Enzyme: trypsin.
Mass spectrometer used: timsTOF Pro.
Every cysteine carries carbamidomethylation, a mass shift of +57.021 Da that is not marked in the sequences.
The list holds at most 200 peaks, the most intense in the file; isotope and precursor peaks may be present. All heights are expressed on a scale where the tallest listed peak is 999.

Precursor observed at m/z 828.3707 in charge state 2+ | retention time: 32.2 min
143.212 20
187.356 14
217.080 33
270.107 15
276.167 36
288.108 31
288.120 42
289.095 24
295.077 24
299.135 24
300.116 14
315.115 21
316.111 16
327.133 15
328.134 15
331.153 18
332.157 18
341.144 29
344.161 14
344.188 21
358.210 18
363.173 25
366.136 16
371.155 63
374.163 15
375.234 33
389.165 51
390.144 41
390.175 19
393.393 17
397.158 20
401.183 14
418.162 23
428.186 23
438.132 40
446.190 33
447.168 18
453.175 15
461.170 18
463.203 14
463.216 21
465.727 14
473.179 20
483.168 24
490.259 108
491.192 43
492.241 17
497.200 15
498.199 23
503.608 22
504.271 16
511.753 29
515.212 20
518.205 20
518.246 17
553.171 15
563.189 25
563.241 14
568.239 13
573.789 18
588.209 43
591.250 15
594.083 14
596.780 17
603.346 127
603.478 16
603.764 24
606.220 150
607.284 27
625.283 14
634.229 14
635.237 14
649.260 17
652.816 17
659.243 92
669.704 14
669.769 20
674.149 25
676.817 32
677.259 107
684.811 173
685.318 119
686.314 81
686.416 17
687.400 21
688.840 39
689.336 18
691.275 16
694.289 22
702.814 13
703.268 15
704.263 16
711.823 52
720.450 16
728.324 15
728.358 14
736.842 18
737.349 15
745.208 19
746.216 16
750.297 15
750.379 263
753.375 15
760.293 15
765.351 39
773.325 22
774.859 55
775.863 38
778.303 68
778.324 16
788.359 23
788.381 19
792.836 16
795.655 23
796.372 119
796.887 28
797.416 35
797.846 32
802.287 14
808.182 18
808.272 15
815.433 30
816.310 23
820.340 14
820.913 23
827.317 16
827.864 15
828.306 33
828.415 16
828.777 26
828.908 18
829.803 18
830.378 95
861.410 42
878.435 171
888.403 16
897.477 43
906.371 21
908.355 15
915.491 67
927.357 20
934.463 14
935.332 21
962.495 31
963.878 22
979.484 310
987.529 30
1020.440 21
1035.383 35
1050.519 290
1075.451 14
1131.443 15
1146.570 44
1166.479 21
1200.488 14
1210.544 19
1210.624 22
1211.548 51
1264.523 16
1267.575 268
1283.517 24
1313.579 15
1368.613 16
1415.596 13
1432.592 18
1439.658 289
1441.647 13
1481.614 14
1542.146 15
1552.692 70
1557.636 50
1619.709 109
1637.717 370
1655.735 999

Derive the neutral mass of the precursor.
Taking the proton mass 1.00728 off the m/z and then multiplying by 2 gives 1654.727 Da.

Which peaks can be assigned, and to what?
- p, 1655.74
- y8, 979.48
- y9, 1050.52
- y13, 1439.66
- y11, 1267.58
- y6, 750.38
- y12 2+, 684.81
- y7, 878.44
- b6, 606.22
- y5, 603.35
- y12 2+ isotope, 685.32
- p-CH4SO 2+, 796.37
- y4, 490.26
- b7, 677.26
- b7-H2O, 659.24
- b8, 778.30
- y8-CH4SO, 915.49
- b4-H2O, 371.16
- y13-NH3 2+, 711.82
- b4, 389.17
- b6-H2O, 588.21
- b3, 288.12
- y7-NH3, 861.41
- ATGC internal, 390.14
- y2, 276.17
- b10-H2O, 1035.38
- b2, 217.08
- y3, 375.23
- b5, 446.19
- GCA internal, 289.10
- b5-H2O, 428.19
- b11, 1166.48
- b9, 906.37
- y10, 1210.54
- y3-NH3, 358.21
- y10-H2O 2+, 596.78
- a7, 649.26
- y12-CH4SO 2+, 652.82
- y12, 1368.61
- b8-H2O, 760.29
- b3-H2O, 270.11
- y11-H2O 2+, 625.28
- b14, 1481.61

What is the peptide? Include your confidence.
1) TDATGCATQM(ox)IDVTR: 0.99

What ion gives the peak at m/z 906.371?
At m/z 906.371 the ion is b9, which denotes the first 9 residues (TDATGCATQ), charge 1+.

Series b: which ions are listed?
b2, b3, b4, b5, b6, b7, b8, b9, b11 and b14.